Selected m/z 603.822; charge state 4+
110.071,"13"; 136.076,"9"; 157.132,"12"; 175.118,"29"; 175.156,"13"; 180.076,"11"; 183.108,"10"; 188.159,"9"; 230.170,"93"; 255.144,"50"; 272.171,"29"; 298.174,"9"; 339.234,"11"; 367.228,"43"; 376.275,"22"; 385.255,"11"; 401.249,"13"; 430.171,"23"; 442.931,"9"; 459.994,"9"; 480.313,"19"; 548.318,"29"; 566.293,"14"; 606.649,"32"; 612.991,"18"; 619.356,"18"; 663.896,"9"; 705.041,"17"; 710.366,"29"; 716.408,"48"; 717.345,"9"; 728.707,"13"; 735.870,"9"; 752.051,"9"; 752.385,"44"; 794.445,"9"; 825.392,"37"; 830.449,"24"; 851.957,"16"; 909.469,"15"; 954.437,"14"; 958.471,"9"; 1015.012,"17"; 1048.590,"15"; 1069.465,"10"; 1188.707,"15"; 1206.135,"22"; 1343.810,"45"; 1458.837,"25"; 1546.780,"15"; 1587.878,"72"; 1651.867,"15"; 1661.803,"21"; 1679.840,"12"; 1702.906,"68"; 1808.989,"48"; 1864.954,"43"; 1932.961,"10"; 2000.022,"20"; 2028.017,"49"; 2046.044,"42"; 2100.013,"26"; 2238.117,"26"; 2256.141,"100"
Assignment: (+229.16)-HLDDDEDRK(+229.16)NPAYIPR
Confidence in the match: firm, 99%
Intensity explained: 65% | Protein: Protein CASC3 (Casc3, Q8K3W3) | Residues: 166-181 | Precursor neutral mass: 2411.259 Da | Order taken from the database: R8-K9
Marked peaks: 110.071 = immonium H; 136.076 = immonium Y; 175.118 = y1+; 230.170 = whole tag; 255.144 = y2-NH3+; 272.171 = y2+; 298.174 = b3++; 339.234 = a1+; 367.228 = b1+; 385.255 = y3+; 480.313 = b2+; 548.318 = y4+; 566.293 = b10+++; 606.649 = y13+++; 619.356 = y5+; 663.896 = y9-NH3++; 710.366 = b4+; 716.408 = y6+; 794.445 = y11++; 825.392 = b5+; 830.449 = y7+; 851.957 = y12++; 909.469 = y13++; 954.437 = b6+; 958.471 = y14-NH3++; 1015.012 = y15-NH3++; 1069.465 = b7+; 1343.810 = y9+; 1458.837 = y10+; 1587.878 = y11+; 1679.840 = b10-NH3+; 1702.906 = y12+; 1864.954 = b12+; 1932.961 = y14+; 2000.022 = a13+; 2028.017 = b13+; 2046.044 = y15+

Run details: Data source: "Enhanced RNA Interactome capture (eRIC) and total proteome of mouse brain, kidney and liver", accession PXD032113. The sample was prepared from Mus musculus. Recorded for this sample: strain: C57BL/6J; genotype: wild type. The digesting enzyme was trypsin. Instrument of acquisition: Orbitrap Fusion Lumos.